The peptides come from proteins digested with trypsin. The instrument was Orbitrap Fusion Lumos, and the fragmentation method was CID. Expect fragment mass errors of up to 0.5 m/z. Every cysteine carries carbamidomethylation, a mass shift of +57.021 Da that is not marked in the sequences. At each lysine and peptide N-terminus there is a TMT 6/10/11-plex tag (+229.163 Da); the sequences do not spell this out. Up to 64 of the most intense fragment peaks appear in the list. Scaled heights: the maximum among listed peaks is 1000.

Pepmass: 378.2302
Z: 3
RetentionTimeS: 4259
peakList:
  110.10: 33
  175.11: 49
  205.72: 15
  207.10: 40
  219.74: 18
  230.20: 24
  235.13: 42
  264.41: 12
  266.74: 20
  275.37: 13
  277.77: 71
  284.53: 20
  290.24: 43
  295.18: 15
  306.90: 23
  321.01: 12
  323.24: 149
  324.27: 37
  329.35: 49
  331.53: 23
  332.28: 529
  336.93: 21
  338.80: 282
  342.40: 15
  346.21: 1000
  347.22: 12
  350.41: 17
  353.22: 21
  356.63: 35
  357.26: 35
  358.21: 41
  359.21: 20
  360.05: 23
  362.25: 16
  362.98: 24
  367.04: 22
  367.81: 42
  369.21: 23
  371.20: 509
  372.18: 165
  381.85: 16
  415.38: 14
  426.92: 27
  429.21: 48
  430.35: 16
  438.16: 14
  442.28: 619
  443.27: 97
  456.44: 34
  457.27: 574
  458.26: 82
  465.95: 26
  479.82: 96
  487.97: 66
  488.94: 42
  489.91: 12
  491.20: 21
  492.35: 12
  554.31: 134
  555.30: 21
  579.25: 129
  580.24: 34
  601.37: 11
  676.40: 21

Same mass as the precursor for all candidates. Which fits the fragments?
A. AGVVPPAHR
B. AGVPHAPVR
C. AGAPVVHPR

B

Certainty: almost certain
Peaks accounted for: 175.11 is y1; 371.20 is y3; 442.28 is y4; 579.25 is y5; 290.24 is y5^2+; 676.40 is y6; 338.80 is y6^2+; 358.21 is b2; 457.27 is b3; 554.31 is b4; 346.21 is b5^2+; 479.82 is b8^2+; 353.22 is y3-H2O; 110.10 is imm(H); 372.18 is y3 13C; 443.27 is y4 13C; 458.26 is b3 13C; 555.30 is b4 13C; 580.24 is y5 13C